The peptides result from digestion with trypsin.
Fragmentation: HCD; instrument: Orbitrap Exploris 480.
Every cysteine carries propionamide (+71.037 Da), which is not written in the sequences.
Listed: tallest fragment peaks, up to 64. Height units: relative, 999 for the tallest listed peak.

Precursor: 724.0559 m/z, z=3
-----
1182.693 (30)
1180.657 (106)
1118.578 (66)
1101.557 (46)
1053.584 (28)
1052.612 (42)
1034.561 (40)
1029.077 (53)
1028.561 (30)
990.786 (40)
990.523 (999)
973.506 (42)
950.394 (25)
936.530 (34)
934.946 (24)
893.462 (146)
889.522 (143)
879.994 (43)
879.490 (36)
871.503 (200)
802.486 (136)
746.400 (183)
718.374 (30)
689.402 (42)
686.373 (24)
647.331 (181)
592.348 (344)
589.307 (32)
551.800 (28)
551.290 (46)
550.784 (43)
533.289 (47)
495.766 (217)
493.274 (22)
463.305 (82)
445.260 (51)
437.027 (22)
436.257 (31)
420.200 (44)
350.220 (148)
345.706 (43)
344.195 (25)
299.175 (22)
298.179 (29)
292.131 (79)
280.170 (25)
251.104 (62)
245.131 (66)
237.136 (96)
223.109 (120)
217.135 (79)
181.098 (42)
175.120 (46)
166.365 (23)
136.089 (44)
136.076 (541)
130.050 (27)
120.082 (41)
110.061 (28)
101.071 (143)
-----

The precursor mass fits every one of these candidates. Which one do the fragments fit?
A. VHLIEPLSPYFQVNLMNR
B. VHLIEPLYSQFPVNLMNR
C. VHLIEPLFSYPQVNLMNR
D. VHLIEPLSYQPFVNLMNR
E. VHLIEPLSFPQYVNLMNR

D

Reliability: 0.99
Ion assignments: 990.523 = y8+, 136.076 = immonium Y, 592.348 = b5+, 495.766 = y8++, 871.503 = b8-H2O+, 746.400 = y6+, 647.331 = y5+, 350.220 = b3+, 893.462 = y7+, 889.522 = b8+, 101.071 = immonium Q, 802.486 = b7+, 223.109 = int(SY-CO), 1180.657 = b10+, 237.136 = b2+, 463.305 = b4+, 292.131 = int(YQ), 217.135 = int(PF-CO), 1118.578 = y9+, 245.131 = int(PF), 251.104 = int(SY), 445.260 = b8++, 533.289 = y4+, 175.120 = y1+, 551.290 = y9-NH3++, 1101.557 = y9-NH3+, 420.200 = y3+, 973.506 = y8-NH3+, 689.402 = b6+, 120.082 = immonium F, 1034.561 = b9-H2O+, 436.257 = b8-H2O++, 718.374 = prec-NH3+++, 298.179 = int(PLS)